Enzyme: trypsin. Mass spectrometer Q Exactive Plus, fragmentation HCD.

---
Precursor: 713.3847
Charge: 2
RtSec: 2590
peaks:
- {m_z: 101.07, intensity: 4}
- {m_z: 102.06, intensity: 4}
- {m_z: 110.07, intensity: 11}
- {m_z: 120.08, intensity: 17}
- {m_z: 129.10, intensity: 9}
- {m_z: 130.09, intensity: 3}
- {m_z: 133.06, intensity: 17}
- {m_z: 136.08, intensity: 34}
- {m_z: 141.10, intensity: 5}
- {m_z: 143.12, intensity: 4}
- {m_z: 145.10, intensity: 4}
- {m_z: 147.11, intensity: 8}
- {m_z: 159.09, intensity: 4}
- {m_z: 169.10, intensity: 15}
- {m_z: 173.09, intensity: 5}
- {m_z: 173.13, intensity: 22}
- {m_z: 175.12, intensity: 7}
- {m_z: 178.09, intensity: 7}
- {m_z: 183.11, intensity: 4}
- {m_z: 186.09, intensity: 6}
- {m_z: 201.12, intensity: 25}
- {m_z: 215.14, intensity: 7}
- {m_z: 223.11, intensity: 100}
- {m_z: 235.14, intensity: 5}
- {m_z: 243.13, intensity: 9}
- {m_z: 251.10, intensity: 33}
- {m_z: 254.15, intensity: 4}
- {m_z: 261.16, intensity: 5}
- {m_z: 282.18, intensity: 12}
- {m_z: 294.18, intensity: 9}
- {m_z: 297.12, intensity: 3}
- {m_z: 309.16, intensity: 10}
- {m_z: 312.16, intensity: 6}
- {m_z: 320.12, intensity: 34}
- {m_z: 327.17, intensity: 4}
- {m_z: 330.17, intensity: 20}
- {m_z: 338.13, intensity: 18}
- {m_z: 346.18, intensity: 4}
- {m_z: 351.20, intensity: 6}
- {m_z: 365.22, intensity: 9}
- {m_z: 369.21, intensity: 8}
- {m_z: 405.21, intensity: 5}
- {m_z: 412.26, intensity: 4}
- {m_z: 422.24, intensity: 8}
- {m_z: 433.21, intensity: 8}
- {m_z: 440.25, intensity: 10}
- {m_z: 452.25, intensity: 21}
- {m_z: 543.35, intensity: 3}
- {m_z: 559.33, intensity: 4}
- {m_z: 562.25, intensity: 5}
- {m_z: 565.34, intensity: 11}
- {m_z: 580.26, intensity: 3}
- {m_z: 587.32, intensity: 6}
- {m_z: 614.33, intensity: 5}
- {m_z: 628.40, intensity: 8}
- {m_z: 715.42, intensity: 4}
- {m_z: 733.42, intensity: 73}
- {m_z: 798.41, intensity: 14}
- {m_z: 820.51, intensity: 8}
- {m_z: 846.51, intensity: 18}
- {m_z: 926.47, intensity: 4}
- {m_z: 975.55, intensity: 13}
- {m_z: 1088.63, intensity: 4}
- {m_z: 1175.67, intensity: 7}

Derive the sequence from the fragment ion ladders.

The 2+ precursor ion, m/z 713.3847, has neutral mass 1424.755 Da.

y series, C-terminal end first, starting from the mass of water plus a proton (19.018):
y1 147.11: +128.09 = K
y2 294.18: +147.07 = F
y3 365.22: +71.04 = A
y4 452.25: +87.03 = S
y5 565.34: +113.09 = L/I
y7 733.42: +168.08 = a mass that would fit A + P
y8 846.51: +113.09 = L/I
y9 975.55: +129.04 = E
y10 1088.63: +113.08 = L/I
y11 1175.67: +87.04 = S
Subtracting the last y ion from MH+: 250.09 = a mass that would fit S + Y

The b-ion series, read from the N-terminus, with a start of 1.007 (one proton):
b2 251.10: +250.09 = a mass that would fit S + Y
b3 338.13: +87.03 = S
b5 580.26: +242.13 = a mass that would fit E + L/I, or K + N

Result: [gap 250.09]SLEL[gap 168.08]LSAFK, incomplete where a mass is shown. I and L are not distinguished.

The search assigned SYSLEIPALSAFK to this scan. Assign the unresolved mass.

The gap of 250.09 is SY, calculated 250.095.
The gap of 168.08 is PA, calculated 168.090.
The peptide's calculated mass is 1424.755 Da.

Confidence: near certain
Peak labels:
m/z 223.11: a2
m/z 733.42: y7
m/z 136.08: imm Y
m/z 320.12: b3-H2O
m/z 251.10: b2
m/z 201.12: internal SL
m/z 173.13: internal SL-CO
m/z 452.25: y4
m/z 330.17: internal SLE
m/z 338.13: b3
m/z 846.51: y8
m/z 120.08: imm F
m/z 169.10: internal PA
m/z 975.55: y9
m/z 282.18: internal IPA
m/z 565.34: y5
m/z 440.25: internal PALSA
m/z 129.10: y1-H2O
m/z 365.22: y3
m/z 243.13: internal LE
m/z 294.18: y2
m/z 369.21: internal PALS
m/z 147.11: y1
m/z 433.21: b4-H2O
m/z 1175.67: y11
m/z 215.14: internal LE-CO
m/z 312.16: internal SLE-H2O
m/z 587.32: internal PALSAF
m/z 141.10: internal PA-CO
m/z 562.25: b5-H2O
m/z 715.42: y7-H2O
m/z 102.06: imm E
m/z 183.11: internal SL-H2O
m/z 1088.63: y10
m/z 130.09: y1-NH3
m/z 580.26: b5